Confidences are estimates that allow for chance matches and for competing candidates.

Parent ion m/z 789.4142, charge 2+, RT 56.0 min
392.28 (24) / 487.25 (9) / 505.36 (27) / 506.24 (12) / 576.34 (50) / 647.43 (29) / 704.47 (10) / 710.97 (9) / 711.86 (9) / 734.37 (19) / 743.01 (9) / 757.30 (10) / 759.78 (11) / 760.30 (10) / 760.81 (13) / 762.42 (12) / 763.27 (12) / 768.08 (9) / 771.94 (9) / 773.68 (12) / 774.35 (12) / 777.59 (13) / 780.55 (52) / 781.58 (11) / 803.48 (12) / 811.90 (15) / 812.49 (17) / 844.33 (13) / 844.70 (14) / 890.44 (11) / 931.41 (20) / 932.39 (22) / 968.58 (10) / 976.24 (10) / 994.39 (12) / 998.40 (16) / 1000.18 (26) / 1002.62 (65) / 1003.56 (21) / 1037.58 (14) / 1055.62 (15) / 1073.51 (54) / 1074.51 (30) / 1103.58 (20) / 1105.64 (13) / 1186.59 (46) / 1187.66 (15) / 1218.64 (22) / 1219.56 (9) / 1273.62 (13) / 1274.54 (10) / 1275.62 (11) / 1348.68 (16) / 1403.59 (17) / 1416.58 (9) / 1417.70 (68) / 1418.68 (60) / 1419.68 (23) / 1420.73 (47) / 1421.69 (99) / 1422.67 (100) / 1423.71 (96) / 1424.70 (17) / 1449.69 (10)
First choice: (tmtpro)-SLAASSSFYGQR
How sure: 0.99
Modified residues: a TMTpro tag on the N-terminus | Chemical formula: C63[13C]7H109N17[15N]2O22 | Precursor mass error: -2.0 ppm | Matched intensity: 40% | Bonds covered: 10 of 11 | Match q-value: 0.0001
Annotated peaks: 392.28 = b1; 487.25 = b2-H2O; 505.36 = b2; 576.34 = b3; 647.43 = b4; 734.37 = b5; 757.30 = y6; 780.55 = precursor-H2O++; 803.48 = b6-H2O; 844.33 = y7; 890.44 = b7-H2O; 931.41 = y8; 1002.62 = y9; 1003.56 = y9 M+1; 1037.58 = b8-H2O; 1055.62 = b8; 1073.51 = y10; 1074.51 = y10 M+1; 1186.59 = y11; 1187.66 = y11 M+1; 1218.64 = b9; 1219.56 = b9 M+1; 1275.62 = b10; 1403.59 = b11

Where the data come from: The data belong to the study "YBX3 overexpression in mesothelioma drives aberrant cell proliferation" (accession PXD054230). Derived from Homo sapiens. The protease used was trypsin. Which instrument and fragmentation? Orbitrap Fusion Lumos and CID. Fragment m/z values are accurate only to about 0.5.